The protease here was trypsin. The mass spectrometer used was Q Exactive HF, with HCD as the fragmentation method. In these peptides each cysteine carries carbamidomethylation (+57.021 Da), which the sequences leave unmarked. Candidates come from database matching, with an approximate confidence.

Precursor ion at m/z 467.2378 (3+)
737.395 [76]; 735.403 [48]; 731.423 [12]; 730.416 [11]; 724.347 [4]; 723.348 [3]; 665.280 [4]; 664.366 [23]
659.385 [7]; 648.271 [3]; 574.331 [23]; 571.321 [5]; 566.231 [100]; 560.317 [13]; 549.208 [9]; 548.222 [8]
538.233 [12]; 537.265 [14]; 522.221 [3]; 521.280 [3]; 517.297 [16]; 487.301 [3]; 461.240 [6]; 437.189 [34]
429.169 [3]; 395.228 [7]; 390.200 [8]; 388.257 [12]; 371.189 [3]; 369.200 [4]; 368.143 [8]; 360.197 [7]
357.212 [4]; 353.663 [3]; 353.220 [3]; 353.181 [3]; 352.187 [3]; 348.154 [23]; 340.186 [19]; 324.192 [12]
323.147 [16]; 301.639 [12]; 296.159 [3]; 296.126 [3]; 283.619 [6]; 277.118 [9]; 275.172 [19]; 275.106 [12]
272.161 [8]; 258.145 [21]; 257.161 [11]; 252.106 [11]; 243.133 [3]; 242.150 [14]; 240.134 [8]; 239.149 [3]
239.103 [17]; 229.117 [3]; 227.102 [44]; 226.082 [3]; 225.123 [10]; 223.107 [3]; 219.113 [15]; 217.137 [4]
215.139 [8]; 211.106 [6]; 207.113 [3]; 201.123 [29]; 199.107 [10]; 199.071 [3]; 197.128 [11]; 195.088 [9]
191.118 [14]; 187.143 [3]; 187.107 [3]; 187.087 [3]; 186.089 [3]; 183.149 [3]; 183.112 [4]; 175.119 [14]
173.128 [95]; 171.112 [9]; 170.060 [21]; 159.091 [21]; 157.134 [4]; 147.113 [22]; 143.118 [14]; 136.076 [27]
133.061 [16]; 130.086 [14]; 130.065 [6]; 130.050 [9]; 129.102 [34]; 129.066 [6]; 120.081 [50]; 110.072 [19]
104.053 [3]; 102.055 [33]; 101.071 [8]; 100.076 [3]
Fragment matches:
  101.07 Q immonium
  102.06 E immonium
  110.07 H immonium
  120.08 F immonium
  129.10 y1-H2O
  130.09 y1-NH3
  147.11 y1
  186.09 int(GGA)
  195.09 b2
  252.11 b3
  257.16 y2-H2O
  258.15 y2-NH3
  275.11 b6-NH3++
  275.17 y2
  283.62 b6++
  323.15 b4
  348.15 int(AFE)
  388.26 y3
  390.20 int(FEI)
  437.19 b5
  461.24 int(AFEI)
  517.30 y4
  538.23 a6
  548.22 b6-H2O
  549.21 b6-NH3
  566.23 b6
  648.27 b7-NH3
  664.37 y5
  735.40 y6
Putative IDs:
* HGGANEVAFEIQK 0.99
PTMs: none | Elemental formula: C61H94N18O20 | Mass error: +1.7 ppm | Explained intensity: 43% | Bond coverage: 11 of 12 | Precursor neutral mass: 1398.692 Da | Residues the ladder does not order: H1-G2